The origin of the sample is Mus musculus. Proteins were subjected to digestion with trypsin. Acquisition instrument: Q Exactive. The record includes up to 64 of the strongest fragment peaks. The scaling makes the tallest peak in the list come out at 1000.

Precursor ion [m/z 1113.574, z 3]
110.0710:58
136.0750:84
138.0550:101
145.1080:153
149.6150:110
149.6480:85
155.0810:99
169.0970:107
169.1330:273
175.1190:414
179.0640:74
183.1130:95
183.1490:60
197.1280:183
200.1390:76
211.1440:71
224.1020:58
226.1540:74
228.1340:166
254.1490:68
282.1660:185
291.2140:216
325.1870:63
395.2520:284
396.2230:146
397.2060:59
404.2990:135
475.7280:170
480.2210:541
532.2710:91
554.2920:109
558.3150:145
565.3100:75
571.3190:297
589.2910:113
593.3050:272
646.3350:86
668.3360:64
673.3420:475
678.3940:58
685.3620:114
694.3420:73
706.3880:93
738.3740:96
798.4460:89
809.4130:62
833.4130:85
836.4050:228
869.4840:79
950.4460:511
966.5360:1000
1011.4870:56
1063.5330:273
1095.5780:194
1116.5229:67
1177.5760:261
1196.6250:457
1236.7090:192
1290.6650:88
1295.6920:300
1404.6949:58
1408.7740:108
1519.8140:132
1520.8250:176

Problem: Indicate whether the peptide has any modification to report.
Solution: Yes, the following: an iTRAQ 4-plex tag on the N-terminus.

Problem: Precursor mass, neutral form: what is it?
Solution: 3337.700 Da, found by subtracting 1.00728 from the m/z and multiplying the difference by 3.

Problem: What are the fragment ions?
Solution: {"y1+": 175.12, "y5+": 571.32, "y6+": 685.36, "y7+": 798.45, "y8+": 869.48, "y9+": 966.54, "y10+": 1095.58, "y11+": 1196.63, "y12+": 1295.69, "y13+": 1408.77, "b1+": 282.17, "b2+": 395.25, "b3+": 558.32, "b4+": 673.34, "b5+": 836.41, "b6+": 950.45, "b6++": 475.73, "b7+": 1063.53, "b7++": 532.27, "b8+": 1177.58, "b8++": 589.29, "b9+": 1290.67, "b10+": 1404.69, "b11++": 738.37, "y5-NH3+": 554.29, "y6-NH3+": 668.34, "b10-NH3++": 694.34, "int(GP)": 155.08, "int(PA)": 169.10, "int(PV-CO)": 169.13, "int(PL-CO)": 183.15, "int(PV)": 197.13, "int(NL-CO)": 200.14, "int(PL)": 211.14, "int(NL)": 228.13, "int(GPV)": 254.15, "int(LNP)": 325.19, "int(PALN)": 396.22, "int(PLAD)": 397.21, "immonium H": 110.07, "immonium Y": 136.08, "intact tag": 145.11}

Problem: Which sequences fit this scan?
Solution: {"(+144.10)-HIYDYNLNLNASDGPVLVTEPALNPLADR": "99%"}

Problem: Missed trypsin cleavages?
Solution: No.